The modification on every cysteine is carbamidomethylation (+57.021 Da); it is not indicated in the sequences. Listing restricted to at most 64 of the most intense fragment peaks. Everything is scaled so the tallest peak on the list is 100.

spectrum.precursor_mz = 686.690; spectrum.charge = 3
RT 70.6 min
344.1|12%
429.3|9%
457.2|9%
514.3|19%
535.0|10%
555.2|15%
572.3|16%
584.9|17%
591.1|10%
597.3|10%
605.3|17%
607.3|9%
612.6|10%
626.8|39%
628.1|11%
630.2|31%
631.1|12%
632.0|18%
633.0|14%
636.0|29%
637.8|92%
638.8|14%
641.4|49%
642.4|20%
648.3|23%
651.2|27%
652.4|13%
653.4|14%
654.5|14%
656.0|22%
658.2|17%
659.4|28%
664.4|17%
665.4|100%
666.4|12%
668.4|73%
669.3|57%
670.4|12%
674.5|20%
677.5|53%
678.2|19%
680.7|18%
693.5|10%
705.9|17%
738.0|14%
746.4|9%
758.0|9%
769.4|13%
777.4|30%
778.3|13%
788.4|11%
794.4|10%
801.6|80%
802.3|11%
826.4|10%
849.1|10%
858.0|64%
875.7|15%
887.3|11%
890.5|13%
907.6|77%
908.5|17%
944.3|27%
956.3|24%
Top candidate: FPVISEDKDHIEGILM[Oxidation]AK (secure, 99%)
Mods: oxidation on M16
Share of listed intensity explained: 39%
Bond coverage: 11 of 17
Protein: Magnesium and cobalt efflux protein CorC (corC, P0AE80)
Protein's organism: Escherichia coli
Observed mass: 2057.048 Da
Peak identities:
344.1	b3
457.2	b4
514.3	y9^2
584.9	b10^2
636.0	y11^2
637.8	y17^3
641.4	b11^2
648.3	y6
693.5	y12^2
705.9	b12^2
758.0	y13^2
777.4	y7
778.3	y7 iso1
788.4	b7
801.6	y14^2
858.0	y15^2
890.5	y8
907.6	y16^2
956.3	y17^2 or b17^2

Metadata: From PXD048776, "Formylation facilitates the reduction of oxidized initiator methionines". Origin (species): Escherichia coli. Recorded for this sample: method: C18 nanoLC, Orbitrap Fusion Lumos, positive mode, DDA CID. Digest: trypsin. MS/MS fragmentation: CID. The fragment scans are low resolution (about ±0.5 m/z).